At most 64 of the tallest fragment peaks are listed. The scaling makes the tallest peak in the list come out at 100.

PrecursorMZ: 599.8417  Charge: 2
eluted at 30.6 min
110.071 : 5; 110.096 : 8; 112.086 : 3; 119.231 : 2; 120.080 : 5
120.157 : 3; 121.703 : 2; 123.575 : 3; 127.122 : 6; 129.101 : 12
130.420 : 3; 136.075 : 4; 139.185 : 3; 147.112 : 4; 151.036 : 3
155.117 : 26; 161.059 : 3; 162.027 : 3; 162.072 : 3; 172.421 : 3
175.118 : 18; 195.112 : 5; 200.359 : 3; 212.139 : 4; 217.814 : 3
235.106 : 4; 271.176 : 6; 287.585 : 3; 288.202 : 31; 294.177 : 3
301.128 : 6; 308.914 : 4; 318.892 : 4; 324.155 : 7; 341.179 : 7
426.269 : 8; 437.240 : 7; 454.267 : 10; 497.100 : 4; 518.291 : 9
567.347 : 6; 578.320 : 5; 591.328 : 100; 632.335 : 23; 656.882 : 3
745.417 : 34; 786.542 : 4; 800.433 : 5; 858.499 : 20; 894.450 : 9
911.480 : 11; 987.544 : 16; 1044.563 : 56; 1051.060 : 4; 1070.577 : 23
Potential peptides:
1. (+26)-KGELLNTELR	90%
Modifications: an acetaldehyde adduct on the N-terminus
Mass error: -2.4 ppm
Matched intensity: 75%
Species: Flavobacterium johnsoniae
Precursor neutral mass: 1197.669 Da
Fragment annotation: y1 +R 175.118 | y2 +L 288.202 | y4 +TE 518.291 | y5 +N 632.335 | y6 +L 745.417 | y7 +L 858.499 | y8 +E 987.544 | y9 +G 1044.563 | b1 +(+26)-K 155.117 | b2 +G 212.139 | b3 +E 341.179 | b4 +L 454.267 | b5 +L 567.347 | b8 +NTE 911.480 | y2-NH3 271.176 | b2-NH3 195.112 | b3-NH3 324.155 | b4-NH3 437.240 | b8-NH3 894.450 | a1 127.122 | a4 426.269 | precursor-NH3^2+ 591.328 | imm R-NH3 112.086

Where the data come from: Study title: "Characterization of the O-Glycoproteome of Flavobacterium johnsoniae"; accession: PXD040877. The sample was sourced from Flavobacterium johnsoniae UW101. Sample conditions: strain: UW101; extract: SDS-PAGE gel bands, trypsin digest. Proteins were cut into peptides with trypsin. Data acquired on Orbitrap Fusion Lumos.